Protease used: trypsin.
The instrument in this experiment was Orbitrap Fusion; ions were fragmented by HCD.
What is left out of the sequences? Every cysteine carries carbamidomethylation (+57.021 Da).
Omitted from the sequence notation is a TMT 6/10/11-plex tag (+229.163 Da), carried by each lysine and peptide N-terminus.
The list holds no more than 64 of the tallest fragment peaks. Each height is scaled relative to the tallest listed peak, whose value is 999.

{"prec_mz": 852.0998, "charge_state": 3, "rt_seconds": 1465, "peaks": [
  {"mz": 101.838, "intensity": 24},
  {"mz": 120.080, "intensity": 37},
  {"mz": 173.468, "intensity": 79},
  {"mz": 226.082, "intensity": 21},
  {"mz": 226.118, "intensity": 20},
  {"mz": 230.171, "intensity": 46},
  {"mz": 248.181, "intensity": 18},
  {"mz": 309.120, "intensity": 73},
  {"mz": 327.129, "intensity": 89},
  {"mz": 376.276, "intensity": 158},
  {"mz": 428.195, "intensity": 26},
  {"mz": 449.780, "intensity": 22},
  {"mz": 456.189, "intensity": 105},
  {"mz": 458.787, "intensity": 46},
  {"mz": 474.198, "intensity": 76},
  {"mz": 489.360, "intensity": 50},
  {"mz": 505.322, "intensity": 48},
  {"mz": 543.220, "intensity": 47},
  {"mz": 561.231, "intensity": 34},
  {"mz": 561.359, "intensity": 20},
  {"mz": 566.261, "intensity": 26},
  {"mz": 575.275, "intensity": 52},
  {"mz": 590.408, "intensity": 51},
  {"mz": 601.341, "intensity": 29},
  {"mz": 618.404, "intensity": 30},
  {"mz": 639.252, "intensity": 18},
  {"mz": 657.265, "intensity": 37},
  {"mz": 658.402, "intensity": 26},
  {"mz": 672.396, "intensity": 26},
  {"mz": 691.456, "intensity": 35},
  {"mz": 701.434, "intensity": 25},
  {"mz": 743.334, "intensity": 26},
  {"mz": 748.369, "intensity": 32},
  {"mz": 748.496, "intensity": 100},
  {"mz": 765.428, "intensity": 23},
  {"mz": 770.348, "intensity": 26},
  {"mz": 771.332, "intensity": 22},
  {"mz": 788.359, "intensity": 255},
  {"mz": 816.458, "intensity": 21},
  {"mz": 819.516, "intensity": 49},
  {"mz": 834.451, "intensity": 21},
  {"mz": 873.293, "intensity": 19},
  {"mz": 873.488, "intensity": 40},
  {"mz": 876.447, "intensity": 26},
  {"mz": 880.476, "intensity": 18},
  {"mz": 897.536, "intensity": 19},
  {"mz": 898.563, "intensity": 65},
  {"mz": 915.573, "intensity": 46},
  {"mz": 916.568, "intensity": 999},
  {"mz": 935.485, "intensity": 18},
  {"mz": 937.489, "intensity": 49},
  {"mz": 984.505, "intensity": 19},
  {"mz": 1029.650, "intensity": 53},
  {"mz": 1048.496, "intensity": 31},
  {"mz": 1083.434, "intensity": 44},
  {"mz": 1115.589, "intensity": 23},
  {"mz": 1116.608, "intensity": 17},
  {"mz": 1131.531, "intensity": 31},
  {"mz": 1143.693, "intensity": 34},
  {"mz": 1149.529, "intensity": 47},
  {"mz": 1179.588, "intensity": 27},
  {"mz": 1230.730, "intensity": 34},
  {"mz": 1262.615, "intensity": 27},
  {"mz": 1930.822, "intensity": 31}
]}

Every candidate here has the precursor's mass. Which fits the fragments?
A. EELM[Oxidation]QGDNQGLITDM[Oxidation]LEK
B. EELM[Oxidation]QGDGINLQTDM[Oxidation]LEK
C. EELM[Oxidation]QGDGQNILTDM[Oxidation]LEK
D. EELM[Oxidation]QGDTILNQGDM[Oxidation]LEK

(D)
Count the b and y ions that match: 9 for A, 9 for B, 9 for C and 13 for D.

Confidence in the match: confident
Peak assignments: 376.28 is y1 | 937.49 is y6 | 505.32 is y2 | 1149.53 is b8 | 230.17 is intact tag | 873.49 is y6-CH4SO | 748.37 is b4 | 1048.50 is b7 | 1131.53 is b8-H2O | 618.40 is y3 | 601.34 is b3 | 1262.62 is b9 | 1179.59 is y8 | 876.45 is b5 | 1115.59 is y8-CH4SO | 765.43 is y4 | 880.48 is y5